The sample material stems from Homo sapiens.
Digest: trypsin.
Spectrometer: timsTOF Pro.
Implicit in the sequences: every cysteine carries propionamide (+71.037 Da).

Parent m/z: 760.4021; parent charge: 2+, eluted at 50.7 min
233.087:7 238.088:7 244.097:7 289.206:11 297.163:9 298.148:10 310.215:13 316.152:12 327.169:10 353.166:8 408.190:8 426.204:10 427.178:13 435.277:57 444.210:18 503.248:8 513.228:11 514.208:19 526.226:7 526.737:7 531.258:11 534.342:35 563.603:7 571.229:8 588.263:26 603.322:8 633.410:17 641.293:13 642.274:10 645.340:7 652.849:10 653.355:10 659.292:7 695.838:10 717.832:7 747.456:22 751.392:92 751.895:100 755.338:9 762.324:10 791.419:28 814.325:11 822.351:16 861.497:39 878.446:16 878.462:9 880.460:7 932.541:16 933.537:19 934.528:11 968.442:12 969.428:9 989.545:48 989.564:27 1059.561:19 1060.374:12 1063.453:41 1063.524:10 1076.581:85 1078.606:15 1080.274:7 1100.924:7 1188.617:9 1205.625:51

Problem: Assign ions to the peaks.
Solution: 751.90: precursor-NH3 2+, 751.39: precursor-H2O 2+, 1076.58: y10, 435.28: y3, 1205.63: y11, 989.55: y9, 861.50: y7, 534.34: y4, 588.26: b6, 747.46: y6, 1059.56: y10-NH3, 514.21: b5-NH3, 444.21: b4, 633.41: y5, 932.54: y8, 641.29: b7-H2O, 427.18: b4-NH3, 316.15: int SVE, 968.44: b10-H2O, 513.23: b5-H2O, 642.27: b7-NH3, 653.36: y12 2+ iso1, 652.85: y12 2+, 426.20: b4-H2O, 755.34: b8-H2O, 969.43: b10-NH3, 1188.62: y11-NH3, 571.23: b6-NH3, 603.32: y11 2+, 659.29: b7

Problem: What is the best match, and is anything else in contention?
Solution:
1) QSVESGANNVVFIR: 99%